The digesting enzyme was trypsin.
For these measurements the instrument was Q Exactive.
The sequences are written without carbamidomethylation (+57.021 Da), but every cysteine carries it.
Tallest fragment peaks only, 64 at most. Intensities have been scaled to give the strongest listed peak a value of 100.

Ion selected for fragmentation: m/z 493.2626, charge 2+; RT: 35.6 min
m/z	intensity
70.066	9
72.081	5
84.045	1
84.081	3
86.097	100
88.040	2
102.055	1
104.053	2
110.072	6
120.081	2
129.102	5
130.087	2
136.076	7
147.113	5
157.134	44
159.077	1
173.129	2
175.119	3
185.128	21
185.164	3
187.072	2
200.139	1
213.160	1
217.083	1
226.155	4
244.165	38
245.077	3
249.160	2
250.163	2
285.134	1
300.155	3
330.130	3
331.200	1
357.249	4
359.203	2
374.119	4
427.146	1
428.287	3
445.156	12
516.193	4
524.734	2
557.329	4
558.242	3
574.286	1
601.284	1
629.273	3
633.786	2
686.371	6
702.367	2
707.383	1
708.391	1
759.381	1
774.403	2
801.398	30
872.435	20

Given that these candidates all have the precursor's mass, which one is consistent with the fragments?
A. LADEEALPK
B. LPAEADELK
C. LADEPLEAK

(A)

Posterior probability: 99%
Assigned peaks: 147.11 is y1, 244.17 is y2, 357.25 is y3, 428.29 is y4, 557.33 is y5, 686.37 is y6, 801.40 is y7, 872.44 is y8, 185.13 is b2, 300.16 is b3, 558.24 is b5, 629.27 is b6, 129.10 is y1-H2O, 130.09 is y1-NH3, 226.16 is y2-H2O, 157.13 is a2, 601.28 is a6, 159.08 is int(AD-CO), 187.07 is int(AD), 217.08 is int(DE-CO), 245.08 is int(DE), 330.13 is int(EEA), 374.12 is int(DEE), 445.16 is int(ADEE), 70.07 is imm(P), 84.05 is imm(E-H2O), 84.08 is imm(K-NH3), 86.10 is imm(L/I), 88.04 is imm(D), 102.06 is imm(E)